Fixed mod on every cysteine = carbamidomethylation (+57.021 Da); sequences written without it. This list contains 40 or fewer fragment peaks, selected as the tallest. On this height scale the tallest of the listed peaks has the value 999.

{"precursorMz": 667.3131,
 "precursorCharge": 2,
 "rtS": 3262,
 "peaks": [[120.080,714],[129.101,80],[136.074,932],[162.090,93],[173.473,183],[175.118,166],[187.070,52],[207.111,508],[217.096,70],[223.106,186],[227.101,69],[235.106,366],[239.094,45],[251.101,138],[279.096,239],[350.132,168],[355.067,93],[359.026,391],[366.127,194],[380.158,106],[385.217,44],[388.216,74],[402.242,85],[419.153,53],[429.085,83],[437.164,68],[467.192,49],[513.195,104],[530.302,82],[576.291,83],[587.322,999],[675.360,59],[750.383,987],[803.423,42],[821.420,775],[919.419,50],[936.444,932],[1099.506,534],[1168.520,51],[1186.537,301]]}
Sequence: FSYDAYGQNIR, probability 99%
Explained intensity: 86%
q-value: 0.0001
Observed mass: 1332.612 Da
Peak identities: 175.118: y1, 402.242: y3, 530.302: y4, 587.322: y5, 750.383: y6, 821.420: y7, 936.444: y8, 1099.506: y9, 1186.537: y10, 235.106: b2, 513.195: b4, 385.217: y3-NH3, 919.419: y8-NH3, 1168.520: y10-H2O, 217.096: b2-H2O, 380.158: b3-H2O, 207.111: a2, 187.070: internal-DA, 223.106: internal-SY-CO, 251.101: internal-SY, 279.096: internal-YD, 350.132: internal-YDA, 366.127: internal-SYD, 437.164: internal-SYDA, 120.080: F immonium, 136.074: Y immonium

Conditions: Sample species: Labeo rohita. Conditions of this sample: material: intestine tissue; treatment: vehicle (PBS injection); time: 48 hours post infection. The protein sample was treated with trypsin for digestion. Spectra were recorded on Orbitrap Fusion using HCD fragmentation.